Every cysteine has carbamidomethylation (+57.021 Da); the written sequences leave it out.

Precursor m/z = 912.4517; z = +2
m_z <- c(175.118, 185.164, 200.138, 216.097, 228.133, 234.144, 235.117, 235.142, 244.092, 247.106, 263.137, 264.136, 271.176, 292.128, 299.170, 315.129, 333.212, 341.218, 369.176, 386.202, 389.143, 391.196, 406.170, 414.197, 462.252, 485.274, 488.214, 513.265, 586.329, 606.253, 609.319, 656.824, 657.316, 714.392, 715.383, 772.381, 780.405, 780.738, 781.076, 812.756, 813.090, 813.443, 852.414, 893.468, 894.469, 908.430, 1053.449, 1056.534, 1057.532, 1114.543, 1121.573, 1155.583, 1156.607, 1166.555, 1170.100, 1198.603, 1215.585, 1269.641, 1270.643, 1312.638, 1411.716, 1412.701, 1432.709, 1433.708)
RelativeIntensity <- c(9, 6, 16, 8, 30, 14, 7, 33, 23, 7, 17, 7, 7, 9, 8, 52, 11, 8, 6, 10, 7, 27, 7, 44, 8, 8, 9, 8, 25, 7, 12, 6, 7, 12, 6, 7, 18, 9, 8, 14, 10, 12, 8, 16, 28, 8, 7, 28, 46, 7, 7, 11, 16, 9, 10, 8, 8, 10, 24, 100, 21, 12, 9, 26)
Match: YVQYNVYGN[+0.9840]LFEVSK
Estimated confidence: 75%
Close rivals: YVQYN[+0.9840]VYGNLFEVSK, 10%; something else, 15%
The fragments leave the site open.
What each peak is (first sequence): {"y(2)": 234.14, "y(3)": 333.21, "y(4)": 462.25, "y(5)": 609.32, "y(8)": 894.47, "y(9)": 1057.53, "y(10)": 1156.61, "y(11)": 1270.64, "y(12)": 1433.71, "b(2)": 263.14, "b(3)": 391.20, "b(10)": 1215.59, "y(13)-H2O²⁺": 772.38, "a(2)": 235.14, "int QYN": 406.17}

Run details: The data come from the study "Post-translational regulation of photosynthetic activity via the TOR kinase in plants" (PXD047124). Organism: Nicotiana benthamiana. Recorded for this sample: material: leaf; treatment: vehicle (DMSO). Proteolysis: trypsin. Fragmentation: HCD; instrument: Q Exactive.